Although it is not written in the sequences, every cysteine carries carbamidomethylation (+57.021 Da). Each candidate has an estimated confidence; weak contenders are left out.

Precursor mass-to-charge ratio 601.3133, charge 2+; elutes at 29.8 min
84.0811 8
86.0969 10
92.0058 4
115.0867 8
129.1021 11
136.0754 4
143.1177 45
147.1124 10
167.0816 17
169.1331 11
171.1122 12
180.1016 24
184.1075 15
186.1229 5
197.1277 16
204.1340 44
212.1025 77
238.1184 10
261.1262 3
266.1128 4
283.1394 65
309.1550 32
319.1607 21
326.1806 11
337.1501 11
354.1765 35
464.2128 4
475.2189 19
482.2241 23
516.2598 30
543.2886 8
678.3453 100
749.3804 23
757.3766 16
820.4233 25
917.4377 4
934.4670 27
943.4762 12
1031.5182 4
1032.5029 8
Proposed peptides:
1. AVPNAAPVYDGK | 0.99
Modified residues: none
Calculated mass: 1200.6139 Da
Precursor mass error: -1.5 ppm
Intensity explained: 78%
Bond coverage: 9 of 11
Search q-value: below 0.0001
Source protein: Fructose-bisphosphate aldolase (PANT1444_LOCUS15377, A0A7S0EZV7)
Position in protein: 2-13
Neutral mass: 1200.612 Da
Residues the ladder does not order: A1-V2, P7-V8
Ions assigned:
mz,ion
84.08,imm(K-NH3)
129.10,y_1-H2O
136.08,imm(Y)
143.12,a_2
147.11,y_1
169.13,internal VP-CO
171.11,b_2
184.11,internal PN-CO
186.12,y_2-H2O
197.13,internal VP
204.13,y_2
212.10,internal PN
283.14,internal PNA
319.16,y_3
354.18,internal PNAA
464.21,y_4-H2O
475.22,internal PVYD
482.22,y_4
516.26,y_10²⁺
678.35,y_6
749.38,y_7
820.42,y_8
917.44,y_9-NH3
934.47,y_9
1031.52,y_10

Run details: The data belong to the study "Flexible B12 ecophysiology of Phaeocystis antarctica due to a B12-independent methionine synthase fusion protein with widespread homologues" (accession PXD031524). Derived from Phaeocystis antarctica. Protease used: trypsin. Instrument of acquisition: Q Exactive.